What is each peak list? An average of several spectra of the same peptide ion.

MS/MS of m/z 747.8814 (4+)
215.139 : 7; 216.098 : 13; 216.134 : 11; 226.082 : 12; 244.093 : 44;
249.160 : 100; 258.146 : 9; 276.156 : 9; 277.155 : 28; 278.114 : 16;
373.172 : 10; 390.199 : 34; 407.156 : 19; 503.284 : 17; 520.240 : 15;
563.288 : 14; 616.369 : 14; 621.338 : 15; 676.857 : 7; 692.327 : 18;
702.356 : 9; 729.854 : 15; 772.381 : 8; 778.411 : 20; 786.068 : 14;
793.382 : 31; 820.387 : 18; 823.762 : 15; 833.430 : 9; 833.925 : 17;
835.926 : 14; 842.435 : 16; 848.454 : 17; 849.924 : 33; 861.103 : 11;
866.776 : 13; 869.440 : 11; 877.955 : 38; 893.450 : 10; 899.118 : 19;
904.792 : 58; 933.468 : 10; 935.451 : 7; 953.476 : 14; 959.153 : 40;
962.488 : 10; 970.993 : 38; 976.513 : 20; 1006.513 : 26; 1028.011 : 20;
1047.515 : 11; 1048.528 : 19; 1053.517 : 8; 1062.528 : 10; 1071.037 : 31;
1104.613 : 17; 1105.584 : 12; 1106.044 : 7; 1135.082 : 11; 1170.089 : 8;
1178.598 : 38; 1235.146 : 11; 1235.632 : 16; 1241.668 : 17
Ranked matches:
1. IYNEISKEAWAQWQHKQTMLINEK, secure, 99%
Modified residues: none; Formula: C135H206N36O39S; Protein match: Probable Fe(2+)-trafficking protein (yggX, P0A8P3); Position in protein: 30-53; Species: Escherichia coli
Assigned peaks:
- a2, 249.160
- y22^3, 904.792
- internal NE, 244.093
- y23^3, 959.153
- y14^2, 877.955
- y15^2, 970.993
- y19^2, 1178.598
- y3, 390.199
- b17^2, 1071.037
- b2, 277.155
- y16^2, 1006.513
- y8, 976.513
- y12^2, 778.411
- internal YNE, 407.156
- b9, 1048.528
- y13-NH3^2, 833.925
- y10, 1241.668
- y9, 1104.613
- b7, 848.454
- y4, 503.284
- internal YN, 278.114
- y20^2 isotope, 1235.632
- y13^2, 842.435
- y10^2, 621.338
- b4, 520.240
- y20^3, 823.762
- y19^3, 786.068
- y5, 616.369
- internal NE-CO, 216.098
- y21^3, 866.776
- internal NE-H2O, 226.082
- y18^2, 1135.082
- internal SK, 216.134
- y14-NH3^2, 869.440
- y20^2, 1235.146
- y15-NH3^2, 962.488
- b17-NH3^2, 1062.528
- y13-H2O^2, 833.430
- y2, 276.156
- y2-H2O, 258.146
- y19-NH3^2, 1170.089
- y11-NH3^2, 676.857

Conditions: The sample originates from Escherichia coli. Spectra were acquired by HCD fragmentation.